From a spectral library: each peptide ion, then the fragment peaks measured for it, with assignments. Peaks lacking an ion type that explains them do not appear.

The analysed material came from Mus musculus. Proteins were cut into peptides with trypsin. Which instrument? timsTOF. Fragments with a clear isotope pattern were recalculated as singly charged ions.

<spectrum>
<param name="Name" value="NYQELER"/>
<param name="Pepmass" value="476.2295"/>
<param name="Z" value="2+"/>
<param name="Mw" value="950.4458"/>
<mz>86.097 136.076 250.119 674.350 546.291 175.119 101.072 657.321 417.246 84.045 87.056 278.115 656.334 304.159 102.055 406.172 261.088 286.147 158.093</mz>
<intensity>100 33 29 27 15 14 12 8 7 6 5 3 2 2 1 1 1 1 1</intensity>
<ann>"imm(L/I)" "imm(Y)" "a2+" "y5+" "y4+" "y1+" "imm(Q)" "y5-NH3+" "y3+" "imm(E-H2O)" "a1+" "b2+" "y5-H2O+" "y2+" "imm(E)" "b3+" "b2-NH3+" "y2-H2O+" "y1-NH3+"</ann>
</spectrum>
Posterior probability: 0.99

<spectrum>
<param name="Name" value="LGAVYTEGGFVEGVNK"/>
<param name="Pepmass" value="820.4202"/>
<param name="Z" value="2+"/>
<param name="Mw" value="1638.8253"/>
<mz>242.150 1299.623 171.113 1136.557 906.466 313.223 129.102 136.076 1035.513 417.247 261.156 546.289 228.134 143.118 120.081 147.113 1281.611 341.218 849.446 645.360 792.419 130.086 1017.496 334.175 244.130 391.199</mz>
<intensity>100 55 52 50 41 38 32 32 30 28 26 24 22 19 19 15 14 13 13 11 10 8 7 7 6 6</intensity>
<ann>"b3+" "y12+" "b2+" "y11+" "y9+" "a4+" "y1-H2O+" "imm(Y)" "y10+" "y4+" "y2+" "y5+" "int GAV" "a2+" "imm(F)" "y1+" "y12-H2O+" "b4+" "y8+" "y6+" "y7+" "y1-NH3+" "y10-H2O+" "int AVY" "y2-NH3+" "int GAVY"</ann>
</spectrum>
Posterior probability: 0.99

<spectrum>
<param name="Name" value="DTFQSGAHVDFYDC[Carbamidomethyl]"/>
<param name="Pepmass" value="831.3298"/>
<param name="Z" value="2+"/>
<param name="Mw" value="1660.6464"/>
<mz>120.081 179.048 294.075 136.075 133.043 217.082 1205.523 1058.453 844.356 189.087 276.065 346.139 199.072 943.427 1368.598</mz>
<intensity>100 70 60 49 20 18 18 16 13 12 11 11 11 11 11</intensity>
<ann>"imm(F)" "y1+" "y2+" "imm(Y)" "imm(C(cam))" "b2+" "b11+" "b10+" "b8+" "a2+" "y2-H2O+" "b3-H2O+" "b2-H2O+" "b9+" "b12+"</ann>
</spectrum>
Posterior probability: 0.99

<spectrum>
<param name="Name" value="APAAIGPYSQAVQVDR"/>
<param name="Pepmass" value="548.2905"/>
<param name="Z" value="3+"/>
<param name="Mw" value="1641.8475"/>
<mz>136.076 175.119 517.274 687.379 616.342 240.135 169.097 481.279 141.102 389.214 311.172</mz>
<intensity>100 41 31 31 26 18 16 16 15 12 11</intensity>
<ann>"imm(Y)" "y1+" "y4+" "y6+" "y5+" "b3+" "b2+" "b6+" "a2+" "y3+" "b4+"</ann>
</spectrum>
Posterior probability: 0.99

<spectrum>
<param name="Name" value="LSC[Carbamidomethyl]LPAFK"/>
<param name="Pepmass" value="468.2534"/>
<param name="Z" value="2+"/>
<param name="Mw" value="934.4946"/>
<mz>86.097 462.271 70.066 120.081 173.129 129.102 84.081 147.113 201.124 822.423 133.043 735.384 130.086 294.181 169.097 246.128 316.167 248.070 575.356 343.143 361.153 276.169 274.121 219.112 191.118</mz>
<intensity>100 24 21 21 12 10 9 7 7 6 5 5 4 4 4 4 4 3 3 3 3 1 1 1 1</intensity>
<ann>"imm(L/I)" "y4+" "imm(P)" "imm(F)" "a2+" "y1-H2O+" "imm(K-NH3)" "y1+" "b2+" "y7+" "imm(C(cam))" "y6+" "y1-NH3+" "y2+" "int PA" "int C[Carbamidomethyl]L-CO" "int PAF" "int SC[Carbamidomethyl]" "y5+" "b3-H2O+" "b3+" "y2-H2O+" "int C[Carbamidomethyl]L" "int AF" "int AF-CO"</ann>
</spectrum>
Posterior probability: 0.99